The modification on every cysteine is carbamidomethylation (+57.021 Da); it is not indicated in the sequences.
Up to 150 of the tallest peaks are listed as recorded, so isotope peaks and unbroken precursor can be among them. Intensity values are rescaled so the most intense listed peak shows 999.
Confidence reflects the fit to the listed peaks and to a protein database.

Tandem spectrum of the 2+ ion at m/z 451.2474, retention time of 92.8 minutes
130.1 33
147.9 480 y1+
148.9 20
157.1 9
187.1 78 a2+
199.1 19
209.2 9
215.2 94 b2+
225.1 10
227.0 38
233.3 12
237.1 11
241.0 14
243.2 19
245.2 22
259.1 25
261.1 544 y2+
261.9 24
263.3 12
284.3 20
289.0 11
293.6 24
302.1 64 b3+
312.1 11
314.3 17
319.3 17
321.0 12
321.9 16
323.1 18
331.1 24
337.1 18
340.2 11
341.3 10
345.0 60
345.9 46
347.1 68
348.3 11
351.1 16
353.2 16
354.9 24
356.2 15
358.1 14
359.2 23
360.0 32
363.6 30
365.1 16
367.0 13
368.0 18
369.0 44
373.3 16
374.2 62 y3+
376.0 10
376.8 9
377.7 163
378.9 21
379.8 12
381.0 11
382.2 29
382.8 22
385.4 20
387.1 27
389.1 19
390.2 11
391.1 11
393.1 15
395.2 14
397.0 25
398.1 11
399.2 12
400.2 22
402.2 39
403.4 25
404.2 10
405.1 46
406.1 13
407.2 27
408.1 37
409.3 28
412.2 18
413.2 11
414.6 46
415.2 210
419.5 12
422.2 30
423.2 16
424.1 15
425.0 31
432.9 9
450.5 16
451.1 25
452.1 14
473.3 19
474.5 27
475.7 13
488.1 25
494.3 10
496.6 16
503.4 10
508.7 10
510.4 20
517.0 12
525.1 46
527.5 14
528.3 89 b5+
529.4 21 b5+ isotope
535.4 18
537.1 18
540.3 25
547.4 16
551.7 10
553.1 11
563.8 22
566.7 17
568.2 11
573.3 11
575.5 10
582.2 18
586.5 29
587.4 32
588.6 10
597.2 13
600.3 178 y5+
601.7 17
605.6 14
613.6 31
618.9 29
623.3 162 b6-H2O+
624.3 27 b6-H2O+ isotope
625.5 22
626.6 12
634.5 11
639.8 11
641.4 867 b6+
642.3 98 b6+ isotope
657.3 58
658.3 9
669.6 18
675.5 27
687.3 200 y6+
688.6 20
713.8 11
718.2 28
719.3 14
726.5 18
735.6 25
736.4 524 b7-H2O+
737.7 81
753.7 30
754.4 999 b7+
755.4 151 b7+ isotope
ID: TLSPEILE
Est. probability: 99%
Precursor mass error: -0.2 ppm
Bond coverage: 5 of 7
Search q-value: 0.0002
Residues the ladder does not order: T1-L2, P4-E5

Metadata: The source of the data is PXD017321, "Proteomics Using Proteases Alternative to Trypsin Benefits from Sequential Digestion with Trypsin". Species of origin: Schizosaccharomyces pombe OY26. Sample conditions: strain: oy26; material: whole cell lysate; extract: in-gel digest with GluC. Protein digestion was performed with Glu-C. Note that the data were acquired on LTQ Orbitrap Elite with CID fragmentation. Fragment masses are of low resolution, good to about 0.5 m/z.